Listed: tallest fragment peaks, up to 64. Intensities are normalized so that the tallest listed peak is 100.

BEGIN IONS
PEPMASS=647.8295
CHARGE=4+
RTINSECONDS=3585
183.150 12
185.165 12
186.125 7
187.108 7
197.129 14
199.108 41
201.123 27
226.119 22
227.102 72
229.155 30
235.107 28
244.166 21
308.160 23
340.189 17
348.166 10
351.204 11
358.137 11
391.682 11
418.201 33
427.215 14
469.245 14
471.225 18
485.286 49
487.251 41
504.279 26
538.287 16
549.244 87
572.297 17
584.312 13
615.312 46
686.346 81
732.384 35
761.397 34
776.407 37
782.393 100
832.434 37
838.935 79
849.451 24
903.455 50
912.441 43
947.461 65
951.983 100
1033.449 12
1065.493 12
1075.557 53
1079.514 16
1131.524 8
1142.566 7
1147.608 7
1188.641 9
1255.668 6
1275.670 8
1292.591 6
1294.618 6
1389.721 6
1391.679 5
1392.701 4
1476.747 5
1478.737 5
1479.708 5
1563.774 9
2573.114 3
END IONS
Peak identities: 418.201 [y3 +NER]; 549.244 [y4 +M]; 761.397 [y6 +LV]; 832.434 [y7 +A]; 947.461 [y8 +D]; 1075.557 [y9 +K]; 538.287 [y9^2]; 1188.641 [y10 +I]; 1275.670 [y11 +S]; 1389.721 [y12 +N]; 1476.747 [y13 +S]; 1563.774 [y14 +S]; 782.393 [y14^2]; 838.935 [y15^2 +I]; 903.455 [y16^2 +E]; 951.983 [y17^2 +P]; 487.251 [b5]; 615.312 [b6 +Q]; 308.160 [b6^2]; 686.346 [b7 +A]; 912.441 [b9 +PE]; 226.119 [b2-H2O]; 227.102 [b2-NH3]; 469.245 [b5-H2O]; 186.125 [int KG]; 187.108 [int SV]; 201.123 [int IS]; 340.189 [int PEI]
Hits:
* DKGSVQAPEISSNSIKDALVMNER, 99%
Chemical formula: C107H182N32O40S; Precursor error: -0.9 ppm; Matched intensity: 67%; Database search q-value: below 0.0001; Protein's organism: Mus musculus; Residues whose order the peaks leave open: D1-V5, L19-V20, N22-R24

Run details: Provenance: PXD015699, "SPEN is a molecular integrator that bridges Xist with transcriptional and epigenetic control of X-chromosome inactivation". Material from Mus musculus was analysed. Conditions of this sample: material: nuclear extract; extract: GFP-trap immunoprecipitate. Digested with trypsin. The mass spectrometer used was Q Exactive HF-X, with HCD as the fragmentation method.